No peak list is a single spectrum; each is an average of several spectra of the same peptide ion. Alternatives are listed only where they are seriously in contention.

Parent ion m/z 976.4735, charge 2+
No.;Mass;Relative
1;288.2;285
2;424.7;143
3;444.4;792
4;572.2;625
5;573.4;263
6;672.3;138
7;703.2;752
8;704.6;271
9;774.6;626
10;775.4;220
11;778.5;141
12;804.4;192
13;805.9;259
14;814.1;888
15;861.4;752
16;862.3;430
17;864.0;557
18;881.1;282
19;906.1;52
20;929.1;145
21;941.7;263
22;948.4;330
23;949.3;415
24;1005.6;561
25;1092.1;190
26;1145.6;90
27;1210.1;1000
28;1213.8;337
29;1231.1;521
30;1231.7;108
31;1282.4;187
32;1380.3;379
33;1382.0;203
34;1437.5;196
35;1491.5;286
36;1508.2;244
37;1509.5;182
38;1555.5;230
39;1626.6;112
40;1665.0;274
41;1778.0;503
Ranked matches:
1) IIVAC[Carbamidomethyl]DAGM[Oxidation]GSSAMGAGVLR	0.99
Molecular formula: C79H138N24O27S3
Theoretical neutral mass: 1950.9325 Da
Explained intensity: 53%
Cleavages seen: 13 of 19
Taxon: Escherichia coli
Explained peaks: y2 288.2, y4 444.4, y6 572.2, y7 703.2, y8 774.6, y9 861.4, y10 948.4, y11 1005.6, y16 1555.5, y16^2 778.5, y17 1626.6, y17^2 814.1, b6 672.3, b15 1437.5, b19 1778.0, b13-18 1231.7, y8 iso1 775.4, y9 iso1 862.3

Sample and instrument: Species of origin: Escherichia coli. The technique used to fragment the peptides was CID. The fragment scans are low resolution (about ±0.5 m/z).